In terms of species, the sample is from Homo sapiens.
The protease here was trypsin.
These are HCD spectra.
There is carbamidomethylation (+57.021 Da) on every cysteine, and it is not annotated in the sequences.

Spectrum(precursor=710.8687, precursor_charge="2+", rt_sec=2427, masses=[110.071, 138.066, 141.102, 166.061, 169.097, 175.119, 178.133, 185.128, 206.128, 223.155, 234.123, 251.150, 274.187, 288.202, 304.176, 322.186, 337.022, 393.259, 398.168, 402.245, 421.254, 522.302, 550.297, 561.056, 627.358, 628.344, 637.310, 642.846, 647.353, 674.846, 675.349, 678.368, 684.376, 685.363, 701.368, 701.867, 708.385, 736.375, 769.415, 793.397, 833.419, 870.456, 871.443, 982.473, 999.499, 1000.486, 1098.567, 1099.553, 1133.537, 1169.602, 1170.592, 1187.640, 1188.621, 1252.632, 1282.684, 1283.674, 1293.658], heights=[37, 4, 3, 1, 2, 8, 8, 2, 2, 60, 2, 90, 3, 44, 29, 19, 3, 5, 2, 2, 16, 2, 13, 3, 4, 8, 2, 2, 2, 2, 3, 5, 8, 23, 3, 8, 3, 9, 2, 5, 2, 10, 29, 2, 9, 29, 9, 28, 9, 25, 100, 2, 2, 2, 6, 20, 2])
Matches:
1) HLAVEWGPQN(deam)IR (70%)
2) HLAVEWGPQ(deam)NIR (25%)
The peaks do not settle the modification site.
From protein: Peroxisomal 2,4-dienoyl-CoA reductase [(3E)-enoyl-CoA-producing] (DECR2, Q9NUI1); Location: 191-202; Organism: Homo sapiens
Assigned peaks, assuming the first: {"110.07": "Imm-H", "175.12": "y1", "185.13": "int LA", "223.16": "a2", "251.15": "b2", "288.20": "y2", "304.18": "b3-H2O", "322.19": "b3", "393.26": "a4", "398.17": "int GPQN(deam)", "421.25": "b4", "522.30": "a5", "550.30": "b5", "628.34": "y5", "685.36": "y6", "701.87": "prec-H2O^2+", "708.39": "a6", "736.38": "b6", "793.40": "b7", "871.44": "y7", "982.47": "y8-H2O", "1000.49": "y8", "1099.55": "y9", "1133.54": "b10", "1170.59": "y10", "1283.67": "y11"}